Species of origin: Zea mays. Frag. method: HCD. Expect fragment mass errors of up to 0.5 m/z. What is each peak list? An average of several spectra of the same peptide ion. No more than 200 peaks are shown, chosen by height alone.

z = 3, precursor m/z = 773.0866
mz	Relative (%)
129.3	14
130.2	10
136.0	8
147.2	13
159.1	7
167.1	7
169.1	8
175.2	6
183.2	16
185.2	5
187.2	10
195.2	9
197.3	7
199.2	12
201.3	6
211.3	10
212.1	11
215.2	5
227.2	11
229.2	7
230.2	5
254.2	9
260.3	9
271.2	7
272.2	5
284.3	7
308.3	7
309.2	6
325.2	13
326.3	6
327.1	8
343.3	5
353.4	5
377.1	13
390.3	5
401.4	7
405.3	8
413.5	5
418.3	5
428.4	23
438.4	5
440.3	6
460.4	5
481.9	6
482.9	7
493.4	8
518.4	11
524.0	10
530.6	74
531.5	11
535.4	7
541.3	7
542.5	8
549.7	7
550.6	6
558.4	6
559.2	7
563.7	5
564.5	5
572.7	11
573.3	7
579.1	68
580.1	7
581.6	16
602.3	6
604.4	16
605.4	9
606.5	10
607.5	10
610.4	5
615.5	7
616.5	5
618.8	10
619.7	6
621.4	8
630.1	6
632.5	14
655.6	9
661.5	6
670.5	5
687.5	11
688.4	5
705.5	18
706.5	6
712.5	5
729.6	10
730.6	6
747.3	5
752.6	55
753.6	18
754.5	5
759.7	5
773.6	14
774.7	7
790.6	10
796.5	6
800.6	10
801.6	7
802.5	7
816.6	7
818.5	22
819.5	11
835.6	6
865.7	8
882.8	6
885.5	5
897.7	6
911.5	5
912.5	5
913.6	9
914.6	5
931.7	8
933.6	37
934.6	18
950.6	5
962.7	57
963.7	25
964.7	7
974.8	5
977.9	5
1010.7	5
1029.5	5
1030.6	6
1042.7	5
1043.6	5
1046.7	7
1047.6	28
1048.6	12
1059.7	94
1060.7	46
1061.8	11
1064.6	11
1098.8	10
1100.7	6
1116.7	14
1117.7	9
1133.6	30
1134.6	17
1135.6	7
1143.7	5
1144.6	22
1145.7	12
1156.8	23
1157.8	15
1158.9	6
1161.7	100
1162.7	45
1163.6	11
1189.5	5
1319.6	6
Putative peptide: NRFWTIDNNPPPLPLNPAIK (99%)
PTMs: none
Elemental formula: C108H165N29O28
Intensity explained: 55%
Backbone bonds with an ion: 17 of 19
Order taken from the database: N1-R2, P17-A18
Matched peaks: 147.2 [y1] | 159.1 [W immonium] | 254.2 [b2-NH3] | 260.3 [y2] | 271.2 [b2] | 377.1 [y7++] | 390.3 [a3] | 418.3 [b3] | 428.4 [y4] | 530.6 [y10++] | 542.5 [y5] | 579.1 [y11++] | 581.6 [b9++] | 604.4 [b4] | 655.6 [y6] | 687.5 [b5-H2O] | 705.5 [b5] | 706.5 [b5 M+1] | 752.6 [y7] | 753.6 [y7 M+1] | 800.6 [b6-H2O] | 818.5 [b6] | 819.5 [b6 M+1] | 865.7 [y8] | 933.6 [b7] | 934.6 [b7 M+1] | 962.7 [y9] | 963.7 [y9 M+1] | 1047.6 [b8] | 1048.6 [b8 M+1] | 1059.7 [y10] | 1060.7 [y10 M+1] | 1133.6 [a9] | 1143.7 [b9-H2O] | 1144.6 [b9-NH3] | 1145.7 [b9-NH3 M+1] | 1156.8 [y11] | 1157.8 [y11 M+1] | 1161.7 [b9] | 1162.7 [b9 M+1]